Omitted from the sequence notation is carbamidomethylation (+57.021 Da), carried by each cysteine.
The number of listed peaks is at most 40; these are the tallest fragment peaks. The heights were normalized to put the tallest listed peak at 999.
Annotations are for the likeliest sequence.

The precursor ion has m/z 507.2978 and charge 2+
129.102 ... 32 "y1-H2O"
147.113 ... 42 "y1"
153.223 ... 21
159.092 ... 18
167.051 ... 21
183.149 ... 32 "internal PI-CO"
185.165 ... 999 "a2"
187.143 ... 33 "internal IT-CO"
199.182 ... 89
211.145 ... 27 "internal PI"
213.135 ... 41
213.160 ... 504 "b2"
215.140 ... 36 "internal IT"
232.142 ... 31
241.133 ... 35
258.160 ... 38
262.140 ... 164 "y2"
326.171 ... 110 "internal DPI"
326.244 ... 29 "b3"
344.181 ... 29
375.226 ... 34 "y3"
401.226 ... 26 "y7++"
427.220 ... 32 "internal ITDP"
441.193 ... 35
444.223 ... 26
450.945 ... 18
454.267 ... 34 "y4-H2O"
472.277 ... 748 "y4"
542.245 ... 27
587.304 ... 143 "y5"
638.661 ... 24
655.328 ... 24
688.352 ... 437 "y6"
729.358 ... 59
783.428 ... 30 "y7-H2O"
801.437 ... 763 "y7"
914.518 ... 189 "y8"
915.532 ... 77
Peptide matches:
- VLITDPIDK (confident, 99%)
Modified residues: none; Elemental formula: C46H80N10O15; Mass error: +0.6 ppm; Share of listed intensity explained: 88%; Bonds covered: 8 of 8; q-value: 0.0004; Protein's organism: Hypsibius exemplaris; Precursor neutral mass: 1012.581 Da; Order not fixed by the main ion series: none

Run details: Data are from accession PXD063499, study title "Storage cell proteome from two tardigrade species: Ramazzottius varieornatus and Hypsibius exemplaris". The study covers Ramazzottius varieornatus and Hypsibius exemplaris. Conditions of this sample: material: storage cells; treatment: starved 48 h. Enzyme: trypsin. Tandem mass spectra were obtained on Orbitrap Exploris 480 by means of HCD fragmentation.